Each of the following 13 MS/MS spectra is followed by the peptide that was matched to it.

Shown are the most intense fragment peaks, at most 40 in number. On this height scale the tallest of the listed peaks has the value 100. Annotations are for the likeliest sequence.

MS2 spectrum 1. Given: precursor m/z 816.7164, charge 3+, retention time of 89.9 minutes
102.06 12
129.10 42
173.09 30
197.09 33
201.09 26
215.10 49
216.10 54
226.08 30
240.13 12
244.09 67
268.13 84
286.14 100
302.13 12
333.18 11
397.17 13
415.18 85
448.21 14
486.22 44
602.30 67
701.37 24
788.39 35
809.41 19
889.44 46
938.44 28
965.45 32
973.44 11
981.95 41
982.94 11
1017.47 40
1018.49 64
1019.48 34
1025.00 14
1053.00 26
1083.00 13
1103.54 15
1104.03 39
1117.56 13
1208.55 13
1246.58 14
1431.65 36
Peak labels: 602.30 is y4, 701.37 is y5 +V, 788.39 is y6 +S, 889.44 is y7 +T, 1018.49 is y8 +E, 1117.56 is y9 +V, 1246.58 is y10 +E, 1431.65 is y12 +GQ, 938.44 is y17²⁺, 981.95 is y18²⁺ +S, 215.10 is b2 +[Acetyl]-AT, 286.14 is b3 +A, 415.18 is b4 +E, 486.22 is b5 +A, 1017.47 is b11, 973.44 is y18-NH3²⁺, 197.09 is b2-H2O, 268.13 is b3-H2O, 397.17 is b4-H2O, 965.45 is b20-H2O²⁺, 173.09 is int(TA), 201.09 is int(AE), 216.10 is int(ASG), 302.13 is int(TAE), 102.06 is imm E
Candidate sequences:
1. [Acetyl]-ATAEASGSDGKGQEVETSVTYYR	99%

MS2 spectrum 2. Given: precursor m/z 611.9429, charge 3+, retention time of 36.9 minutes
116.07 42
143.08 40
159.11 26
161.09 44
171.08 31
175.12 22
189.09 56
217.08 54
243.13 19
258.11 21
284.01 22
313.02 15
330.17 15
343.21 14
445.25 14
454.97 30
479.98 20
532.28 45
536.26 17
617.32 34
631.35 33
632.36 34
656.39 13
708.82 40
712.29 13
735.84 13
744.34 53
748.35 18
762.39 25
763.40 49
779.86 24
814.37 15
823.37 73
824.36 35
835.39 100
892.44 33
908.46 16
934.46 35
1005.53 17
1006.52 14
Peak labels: 175.12 is y1 +R, 617.32 is y6, 748.35 is y7 +M, 835.39 is y8 +S, 934.46 is y9 +V, 536.26 is y10²⁺ +H, 708.82 is y13²⁺ +TED, 744.34 is y14²⁺ +A, 779.86 is y15²⁺ +A, 823.37 is y16²⁺ +S, 189.09 is b2 +ST, 814.37 is y16-H2O²⁺, 171.08 is b2-H2O, 258.11 is b3-H2O, 161.09 is a2, 143.08 is int(AA)
Candidate sequences:
1. STSAATEDHVSMGGWAAR	99%

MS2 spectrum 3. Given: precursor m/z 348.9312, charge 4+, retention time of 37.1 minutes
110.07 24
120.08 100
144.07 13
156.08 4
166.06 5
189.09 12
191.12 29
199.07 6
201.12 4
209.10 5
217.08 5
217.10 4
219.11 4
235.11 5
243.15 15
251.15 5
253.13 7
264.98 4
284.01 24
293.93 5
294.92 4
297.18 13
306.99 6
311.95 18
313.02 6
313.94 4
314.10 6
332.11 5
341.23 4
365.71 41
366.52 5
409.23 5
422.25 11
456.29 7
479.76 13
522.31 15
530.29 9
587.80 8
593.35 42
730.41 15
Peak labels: 156.08 is y1 +H, 253.13 is y2 +P, 409.23 is y3 +R, 522.31 is y4 +L, 593.35 is y5 +A, 297.18 is y5²⁺, 730.41 is y6 +H, 365.71 is y6²⁺, 422.25 is y7²⁺ +I, 479.76 is y8²⁺ +D, 530.29 is y9²⁺ +T, 587.80 is y10²⁺ +D, 219.11 is b2 +AF, 191.12 is a2, 189.09 is int(DT-CO), 199.07 is int(DT-H2O), 209.10 is int(HA), 217.08 is int(DT), 251.15 is int(IH), 314.10 is int(DTD-H2O), 332.11 is int(DTD), 341.23 is int(ALR), 110.07 is imm H, 120.08 is imm F
Candidate sequences:
1. AFDTDIHALRPH	99%

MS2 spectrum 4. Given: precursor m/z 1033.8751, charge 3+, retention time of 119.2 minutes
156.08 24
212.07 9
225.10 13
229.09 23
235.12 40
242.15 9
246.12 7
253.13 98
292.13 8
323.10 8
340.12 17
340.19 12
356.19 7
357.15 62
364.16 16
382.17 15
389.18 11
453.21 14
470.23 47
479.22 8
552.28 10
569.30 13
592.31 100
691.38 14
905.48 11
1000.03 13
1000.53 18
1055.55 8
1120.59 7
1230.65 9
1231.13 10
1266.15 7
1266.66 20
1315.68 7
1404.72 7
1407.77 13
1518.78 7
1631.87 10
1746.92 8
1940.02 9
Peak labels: 156.08 is y1 +H, 253.13 is y2 +P, 382.17 is y3 +E, 592.31 is y5 +PI, 691.38 is y6 +V, 905.48 is y8 +DV, 1404.72 is y12, 1631.87 is y14 +NL, 1000.03 is y18²⁺, 1120.59 is y20²⁺ +LQ, 1230.65 is y22²⁺ +GY, 1266.15 is y23²⁺ +A, 1315.68 is y24²⁺ +V, 229.09 is b2 +NN, 357.15 is b3 +Q, 470.23 is b4 +L, 569.30 is b5 +V, 235.12 is y2-H2O, 364.16 is y3-H2O, 1000.53 is y9-H2O, 1055.55 is y19-NH3²⁺, 212.07 is b2-NH3, 340.12 is b3-NH3, 453.21 is b4-NH3, 552.28 is b5-NH3, 242.15 is int(QL), 292.13 is int(AGY), 340.19 is int(PIE), 356.19 is int(NQL)
Candidate sequences:
1. NNQLVAGYLQGPNVNLEEKIDVVPIEPH	99%

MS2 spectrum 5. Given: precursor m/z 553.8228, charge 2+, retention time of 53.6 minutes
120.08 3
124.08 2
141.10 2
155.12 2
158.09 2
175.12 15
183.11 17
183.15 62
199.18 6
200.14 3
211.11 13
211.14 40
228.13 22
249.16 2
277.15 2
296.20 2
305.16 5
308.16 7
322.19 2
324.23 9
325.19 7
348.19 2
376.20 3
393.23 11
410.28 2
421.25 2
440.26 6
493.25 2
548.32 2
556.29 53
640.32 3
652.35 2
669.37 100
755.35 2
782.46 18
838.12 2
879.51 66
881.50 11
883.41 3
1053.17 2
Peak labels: 175.12 is y1 +R, 322.19 is y2 +F, 393.23 is y3 +A, 556.29 is y4 +Y, 669.37 is y5 +I, 782.46 is y6 +I, 879.51 is y7 +P, 440.26 is y7²⁺, 228.13 is b2 +IN, 325.19 is b3 +P, 158.09 is y1-NH3, 305.16 is y2-NH3, 376.20 is y3-NH3, 652.35 is y5-NH3, 211.11 is b2-NH3, 308.16 is b3-NH3, 421.25 is b4-NH3, 200.14 is a2, 183.15 is int(PI-CO), 211.14 is int(PI), 249.16 is int(IY-CO), 277.15 is int(IY), 324.23 is int(PII), 348.19 is int(IYA), 120.08 is imm F
Candidate sequences:
1. INPIIYAFR	99%

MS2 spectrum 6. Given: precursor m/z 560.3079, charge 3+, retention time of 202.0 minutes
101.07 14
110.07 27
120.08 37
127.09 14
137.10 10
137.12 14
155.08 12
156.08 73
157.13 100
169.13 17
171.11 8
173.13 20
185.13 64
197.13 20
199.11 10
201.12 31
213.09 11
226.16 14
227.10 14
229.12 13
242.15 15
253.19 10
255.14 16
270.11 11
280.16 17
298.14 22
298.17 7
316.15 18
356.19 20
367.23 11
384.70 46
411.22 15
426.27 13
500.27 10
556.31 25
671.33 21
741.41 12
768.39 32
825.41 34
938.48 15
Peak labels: 156.08 is y1 +H, 255.14 is y2 +V, 356.19 is y3 +T, 556.31 is y5 +SL, 671.33 is y6 +D, 768.39 is y7 +P, 384.70 is y7²⁺, 825.41 is y8 +G, 185.13 is b2 +AL, 500.27 is b5 +LDS, 741.41 is b7 +LQ, 157.13 is a2, 127.09 is int(GP-CO), 155.08 is int(GP), 171.11 is int(LG), 173.13 is int(SL-CO), 201.12 is int(SL), 213.09 is int(PD), 229.12 is int(LD), 242.15 is int(LQ), 270.11 is int(GPD), 298.14 is int(LDS-H2O), 316.15 is int(LDS), 101.07 is imm Q, 110.07 is imm H
Candidate sequences:
1. ALLDSLQLGPDSLTVH	99%

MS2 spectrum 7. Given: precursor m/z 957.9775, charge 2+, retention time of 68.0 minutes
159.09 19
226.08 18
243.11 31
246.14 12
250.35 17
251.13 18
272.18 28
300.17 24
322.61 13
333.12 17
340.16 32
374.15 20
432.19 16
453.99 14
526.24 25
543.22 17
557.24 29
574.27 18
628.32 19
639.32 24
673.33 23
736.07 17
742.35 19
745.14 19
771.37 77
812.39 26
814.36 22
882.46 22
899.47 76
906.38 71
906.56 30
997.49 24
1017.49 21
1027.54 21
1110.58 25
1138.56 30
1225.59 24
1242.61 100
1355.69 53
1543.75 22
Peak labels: 246.14 is y2 +LN, 771.37 is y6, 899.47 is y7 +K, 1027.54 is y8 +Q, 1242.61 is y10 +SQ, 432.19 is b4, 673.33 is b6 +QL, 1355.69 is b12, 882.46 is y7-NH3, 1138.56 is y9-NH3, 1225.59 is y10-NH3, 543.22 is b5-NH3, 742.35 is b7-H2O, 243.11 is int(NQ), 272.18 is int(WL-CO), 300.17 is int(WL), 333.12 is int(SMN), 340.16 is int(PNQ), 526.24 is int(PNQW), 639.32 is int(PNQWL), 159.09 is imm W
Candidate sequences:
1. VSMNQLSQQKPNQWLN	90%

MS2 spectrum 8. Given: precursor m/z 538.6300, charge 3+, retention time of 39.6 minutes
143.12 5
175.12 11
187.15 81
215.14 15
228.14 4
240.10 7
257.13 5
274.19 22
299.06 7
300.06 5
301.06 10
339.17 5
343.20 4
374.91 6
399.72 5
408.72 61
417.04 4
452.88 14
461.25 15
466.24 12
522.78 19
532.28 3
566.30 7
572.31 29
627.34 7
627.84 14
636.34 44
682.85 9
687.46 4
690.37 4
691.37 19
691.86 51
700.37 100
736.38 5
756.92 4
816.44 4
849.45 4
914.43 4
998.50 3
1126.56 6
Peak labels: 175.12 is y1 +R, 274.19 is y2 +V, 532.28 is y4 +EE, 816.44 is y6 +QR, 408.72 is y6²⁺, 466.24 is y7²⁺ +D, 522.78 is y8²⁺ +L, 572.31 is y9²⁺ +V, 636.34 is y10²⁺ +Q, 700.37 is y11²⁺ +Q, 756.92 is y12²⁺ +L, 215.14 is b2 +TL, 343.20 is b3 +Q, 399.72 is y6-H2O²⁺, 914.43 is y7-NH3, 627.34 is y10-H2O²⁺, 627.84 is y10-NH3²⁺, 691.37 is y11-H2O²⁺, 691.86 is y11-NH3²⁺, 187.15 is a2, 228.14 is int(QV), 257.13 is int(QQ)
Candidate sequences:
1. TLQQVLDQREEVR	99%

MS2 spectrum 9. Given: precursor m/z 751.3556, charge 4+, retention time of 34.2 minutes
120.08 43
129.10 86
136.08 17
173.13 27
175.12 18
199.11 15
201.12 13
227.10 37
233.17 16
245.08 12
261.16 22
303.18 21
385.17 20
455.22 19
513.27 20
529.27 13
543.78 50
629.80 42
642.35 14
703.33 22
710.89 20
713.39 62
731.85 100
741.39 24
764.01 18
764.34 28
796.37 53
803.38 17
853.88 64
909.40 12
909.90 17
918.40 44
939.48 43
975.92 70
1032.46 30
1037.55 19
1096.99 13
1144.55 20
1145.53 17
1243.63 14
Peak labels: 175.12 is y1 +R, 303.18 is y2 +Q, 529.27 is y4 +PE, 543.78 is y8²⁺, 629.80 is y10²⁺ +GD, 703.33 is y11²⁺ +F, 731.85 is y12²⁺ +G, 796.37 is y13²⁺ +E, 853.88 is y14²⁺ +D, 918.40 is y15²⁺ +E, 975.92 is y16²⁺ +D, 1032.46 is y17²⁺ +L, 1096.99 is y18²⁺ +E, 764.01 is y19³⁺ +P, 201.12 is b2 +SL, 642.35 is b6, 713.39 is b7 +A, 939.48 is b9 +PE, 909.40 is y15-H2O²⁺, 173.13 is a2, 199.11 is int(PE-CO), 227.10 is int(PE), 245.08 is int(DE), 385.17 is int(PSEA), 455.22 is int(PELD), 120.08 is imm F, 764.34 is y19³⁺ 13C, 909.90 is y15-H2O²⁺ 13C
Candidate sequences:
1. SLKPSEAPELDEDEGFGDWSQRPEQR	99%

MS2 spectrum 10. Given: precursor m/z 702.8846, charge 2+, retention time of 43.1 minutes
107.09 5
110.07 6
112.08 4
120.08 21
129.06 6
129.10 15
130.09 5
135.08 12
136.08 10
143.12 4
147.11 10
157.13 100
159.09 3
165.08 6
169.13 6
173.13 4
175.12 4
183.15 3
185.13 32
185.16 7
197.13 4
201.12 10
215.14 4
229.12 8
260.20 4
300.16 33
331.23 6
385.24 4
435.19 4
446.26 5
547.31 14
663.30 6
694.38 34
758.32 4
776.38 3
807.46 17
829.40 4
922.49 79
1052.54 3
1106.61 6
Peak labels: 147.11 is y1 +K, 260.20 is y2 +I, 331.23 is y3 +A, 446.26 is y4 +D, 547.31 is y5 +T, 694.38 is y6 +F, 807.46 is y7 +L, 922.49 is y8 +D, 1106.61 is y10 +AI, 129.10 is y1-H2O, 130.09 is y1-NH3, 300.16 is int(AID), 435.19 is int(FTDA), 120.08 is imm F
Candidate sequences:
1. [Acetyl]-QKAIDLFTDAIK	90%

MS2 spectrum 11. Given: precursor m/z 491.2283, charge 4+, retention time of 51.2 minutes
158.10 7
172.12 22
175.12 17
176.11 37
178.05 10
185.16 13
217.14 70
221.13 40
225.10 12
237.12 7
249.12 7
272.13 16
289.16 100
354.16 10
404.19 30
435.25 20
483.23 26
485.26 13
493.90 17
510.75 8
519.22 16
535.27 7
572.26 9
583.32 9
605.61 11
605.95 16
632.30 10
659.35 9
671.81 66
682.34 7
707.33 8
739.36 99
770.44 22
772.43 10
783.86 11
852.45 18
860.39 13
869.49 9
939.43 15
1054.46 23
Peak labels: 175.12 is y1 +R, 289.16 is y2 +N, 404.19 is y3 +N[Deamidated], 519.22 is y4 +D, 632.30 is y5 +I, 860.39 is y7 +PM, 671.81 is y11²⁺, 493.90 is y12³⁺ +H, 783.86 is y13²⁺ +S, 605.61 is y15³⁺ +TF, 249.12 is b2 +FT, 272.13 is y2-NH3, 221.13 is a2, 225.10 is int(SH), 483.23 is int(PNRD), 605.95 is y15³⁺ 13C
Candidate sequences:
1. FTFSHPNRDPMIDN[Deamidated]NR	98%

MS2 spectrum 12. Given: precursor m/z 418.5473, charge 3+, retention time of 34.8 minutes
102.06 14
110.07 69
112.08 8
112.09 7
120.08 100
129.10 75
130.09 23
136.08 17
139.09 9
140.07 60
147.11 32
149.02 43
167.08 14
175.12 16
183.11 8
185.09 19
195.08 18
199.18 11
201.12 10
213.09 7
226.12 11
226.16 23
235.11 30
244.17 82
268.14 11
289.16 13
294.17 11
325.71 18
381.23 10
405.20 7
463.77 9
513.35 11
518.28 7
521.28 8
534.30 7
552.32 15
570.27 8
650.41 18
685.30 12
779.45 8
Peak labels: 147.11 is y1 +K, 244.17 is y2 +P, 513.35 is y4 +RI, 650.41 is y5 +H, 325.71 is y5²⁺, 779.45 is y6 +E, 463.77 is y7²⁺ +F, 521.28 is y8²⁺ +D, 213.09 is b2 +[Gln->pyro-Glu]-QT, 129.10 is y1-H2O, 130.09 is y1-NH3, 226.16 is y2-H2O, 381.23 is y6-H2O²⁺, 195.08 is b2-H2O, 185.09 is a2, 294.17 is int(HR), 102.06 is imm E, 110.07 is imm H, 112.09 is imm R-NH3, 120.08 is imm F
Candidate sequences:
1. [Gln->pyro-Glu]-QTDFEHRIPK	99%

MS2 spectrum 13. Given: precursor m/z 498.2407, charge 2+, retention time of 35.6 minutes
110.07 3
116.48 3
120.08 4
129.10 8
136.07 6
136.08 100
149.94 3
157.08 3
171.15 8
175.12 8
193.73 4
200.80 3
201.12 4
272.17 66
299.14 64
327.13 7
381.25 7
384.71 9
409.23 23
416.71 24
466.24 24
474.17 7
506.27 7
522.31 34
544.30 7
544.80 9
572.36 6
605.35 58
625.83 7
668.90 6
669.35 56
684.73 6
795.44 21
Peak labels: 175.12 is y1 +R, 272.17 is y2 +P, 409.23 is y3 +H, 522.31 is y4 +L, 669.35 is y5 +M[Oxidation], 416.71 is y6²⁺ +Y, 327.13 is b2 +YY, 474.17 is b3 +M[Oxidation], 605.35 is y5-CH4SO, 384.71 is y6-CH4SO²⁺, 299.14 is a2, 466.24 is parent-CH4SO²⁺, 110.07 is imm H, 136.08 is imm Y
Candidate sequences:
1. YYM[Oxidation]LHPR	99%

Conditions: The biological source of the sample is Homo sapiens. Method used for fragmentation: HCD.